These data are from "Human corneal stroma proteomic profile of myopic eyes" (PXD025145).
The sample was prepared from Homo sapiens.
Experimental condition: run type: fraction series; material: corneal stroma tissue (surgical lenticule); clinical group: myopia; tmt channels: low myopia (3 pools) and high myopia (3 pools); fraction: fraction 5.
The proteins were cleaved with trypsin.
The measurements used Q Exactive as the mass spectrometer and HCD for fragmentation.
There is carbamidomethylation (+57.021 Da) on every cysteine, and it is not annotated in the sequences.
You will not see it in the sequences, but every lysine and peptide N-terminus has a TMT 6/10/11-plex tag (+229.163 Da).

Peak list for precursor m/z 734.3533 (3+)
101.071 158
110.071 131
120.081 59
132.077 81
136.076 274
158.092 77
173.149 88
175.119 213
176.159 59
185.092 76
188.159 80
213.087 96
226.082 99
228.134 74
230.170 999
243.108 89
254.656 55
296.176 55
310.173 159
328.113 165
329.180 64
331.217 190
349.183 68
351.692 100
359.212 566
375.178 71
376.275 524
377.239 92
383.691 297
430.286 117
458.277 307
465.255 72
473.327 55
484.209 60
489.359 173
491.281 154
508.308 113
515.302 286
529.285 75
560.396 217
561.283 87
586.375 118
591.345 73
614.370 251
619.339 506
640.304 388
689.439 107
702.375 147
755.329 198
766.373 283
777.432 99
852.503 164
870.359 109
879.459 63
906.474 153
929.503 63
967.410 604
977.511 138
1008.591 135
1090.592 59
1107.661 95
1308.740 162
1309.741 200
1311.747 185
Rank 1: FNQM[+15.9949]LNQIPN[+0.9840]DYQSSR
Reliability: near certain, 99%
Other contenders: none found
Modified residues: oxidation on M4 and deamidation on N10
Molecular formula: C91[13C]4H146N25[15N]O32S
Matched intensity: 43%
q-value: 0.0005
Source protein: Collagen alpha-1(XII) chain (COL12A1, Q99715)
Stretches of unproven order: N6-I8, Y12-Q13
Peak annotations: imm Q at 101.071, imm F at 120.081, imm Y at 136.076, y1-17 at 158.092, y1 at 175.119, intact tag at 230.170, internal-PN[+0.9840]D at 328.113, y3 at 349.183, b1 at 377.239, y8^2 at 484.209, b2 at 491.281, a3 at 591.345, b3 at 619.339, y5 at 640.304, b4-64 at 702.375, y6 at 755.329, b4 at 766.373, y7 at 870.359, b5 at 879.459, b6-64 at 929.503, y8 at 967.410